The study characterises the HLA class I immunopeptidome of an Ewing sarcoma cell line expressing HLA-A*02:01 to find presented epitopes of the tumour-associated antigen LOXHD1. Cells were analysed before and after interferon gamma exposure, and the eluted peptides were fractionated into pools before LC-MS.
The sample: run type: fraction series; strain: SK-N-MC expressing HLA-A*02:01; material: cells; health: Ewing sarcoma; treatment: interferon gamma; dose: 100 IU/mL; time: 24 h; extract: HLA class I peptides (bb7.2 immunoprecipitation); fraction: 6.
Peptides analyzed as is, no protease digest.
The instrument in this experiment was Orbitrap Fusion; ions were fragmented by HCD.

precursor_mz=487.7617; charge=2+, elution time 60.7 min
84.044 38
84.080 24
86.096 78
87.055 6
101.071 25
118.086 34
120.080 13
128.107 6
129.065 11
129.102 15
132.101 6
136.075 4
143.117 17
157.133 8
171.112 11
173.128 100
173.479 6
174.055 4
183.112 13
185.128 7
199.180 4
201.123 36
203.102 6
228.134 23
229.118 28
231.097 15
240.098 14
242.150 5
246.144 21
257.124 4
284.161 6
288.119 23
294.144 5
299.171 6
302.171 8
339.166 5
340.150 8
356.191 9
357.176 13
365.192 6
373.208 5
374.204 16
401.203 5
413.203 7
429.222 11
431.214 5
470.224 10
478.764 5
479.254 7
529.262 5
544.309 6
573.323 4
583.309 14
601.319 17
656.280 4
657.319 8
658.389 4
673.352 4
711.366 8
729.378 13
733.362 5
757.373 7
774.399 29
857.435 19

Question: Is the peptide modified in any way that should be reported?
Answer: Nope.

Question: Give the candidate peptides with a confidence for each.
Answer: SITEGLQQV, probability 99%

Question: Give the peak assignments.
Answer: y1 (118.086); y2 (246.144); y3 (374.204); y5 (544.309); y6 (673.352); y7 (774.399); b2 (201.123); b3 (302.171); b4 (431.214); b6 (601.319); b7 (729.378); b8 (857.435); y2-H2O (228.134); y2-NH3 (229.118); y3-H2O (356.191); y3-NH3 (357.176); y7-NH3 (757.373); b2-H2O (183.112); b3-H2O (284.161); b4-H2O (413.203); b5-H2O (470.224); b6-H2O (583.309); b7-H2O (711.366); a2 (173.128); a6 (573.323); internal GL-CO (143.117); internal GL (171.112); internal TE-CO (203.102); internal TE (231.097); internal LQ (242.150); internal QQ (257.124); internal TEG (288.119); internal GLQ (299.171); internal ITEG (401.203); imm(E-H2O) (84.044); imm(L/I) (86.096); imm(Q) (101.071)

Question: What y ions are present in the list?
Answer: y1, y2, y3, y5, y6 and y7.

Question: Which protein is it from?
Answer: 3-ketodihydrosphingosine reductase (KDSR, Q06136), residues 286 to 294.

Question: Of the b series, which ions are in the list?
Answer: b2, b3, b4, b6, b7 and b8.

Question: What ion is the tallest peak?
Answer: The m/z 173.128 peak is a2, meaning the first 2 residues (SI), charge 1+, minus CO.